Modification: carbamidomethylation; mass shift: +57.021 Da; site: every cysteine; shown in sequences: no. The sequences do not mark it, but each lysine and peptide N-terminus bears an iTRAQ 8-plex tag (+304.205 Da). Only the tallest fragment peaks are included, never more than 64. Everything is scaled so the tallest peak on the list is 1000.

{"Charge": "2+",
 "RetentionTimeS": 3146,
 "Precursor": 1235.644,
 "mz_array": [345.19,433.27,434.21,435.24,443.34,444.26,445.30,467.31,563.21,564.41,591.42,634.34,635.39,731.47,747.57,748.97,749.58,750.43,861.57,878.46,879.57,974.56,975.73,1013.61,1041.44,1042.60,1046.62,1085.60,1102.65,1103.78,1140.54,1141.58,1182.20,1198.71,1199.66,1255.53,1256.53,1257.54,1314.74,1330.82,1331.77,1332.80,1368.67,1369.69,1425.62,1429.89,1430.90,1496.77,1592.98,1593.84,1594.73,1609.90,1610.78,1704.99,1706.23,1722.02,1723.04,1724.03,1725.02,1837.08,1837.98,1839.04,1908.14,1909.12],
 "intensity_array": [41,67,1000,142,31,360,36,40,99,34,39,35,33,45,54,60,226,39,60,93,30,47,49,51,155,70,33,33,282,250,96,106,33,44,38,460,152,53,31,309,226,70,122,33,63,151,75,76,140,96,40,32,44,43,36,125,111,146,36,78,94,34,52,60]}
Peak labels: 345.19: y(3), 434.21: b(1), 435.24: b(1) M+1, 444.26: y(4), 445.30: y(4) M+1, 563.21: b(2), 591.42: y(5), 634.34: b(3), 731.47: b(4)-H2O, 747.57: y(7), 749.58: b(4), 750.43: b(4) M+1, 861.57: y(8), 878.46: b(5), 879.57: b(5) M+1, 974.56: y(9), 1013.61: a(6), 1041.44: b(6), 1042.60: b(6) M+1, 1085.60: y(11)-NH3, 1102.65: y(11), 1103.78: y(11) M+1, 1140.54: b(7), 1198.71: y(12)-NH3, 1199.66: y(12)-NH3 M+1, 1255.53: b(8), 1256.53: b(8) M+1, 1330.82: y(13), 1331.77: y(13) M+1, 1368.67: b(9), 1369.69: b(9) M+1, 1425.62: b(10), 1429.89: y(14), 1430.90: y(14) M+1, 1496.77: b(11), 1592.98: y(15), 1593.84: y(15) M+1, 1609.90: b(12), 1704.99: y(16)-NH3, 1722.02: y(16), 1723.04: y(16) M+1, 1724.03: b(13), 1725.02: b(13) M+1, 1837.08: y(17), 1837.98: y(17) M+1, 1908.14: y(18), 1909.12: y(18) M+1
Possible sequences:
1. EEADEYVDIGALNGVFVLGR, probability 99%
Formula: C103[13C]7H172N27[15N]O36; Intensity explained: 88%

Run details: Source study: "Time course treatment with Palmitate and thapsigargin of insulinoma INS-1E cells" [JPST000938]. Organism(s): Rattus rattus. Proteins were digested with trypsin. Mass spectrometer LTQ Orbitrap Velos, fragmentation CID. Fragment m/z values are accurate only to about 0.5.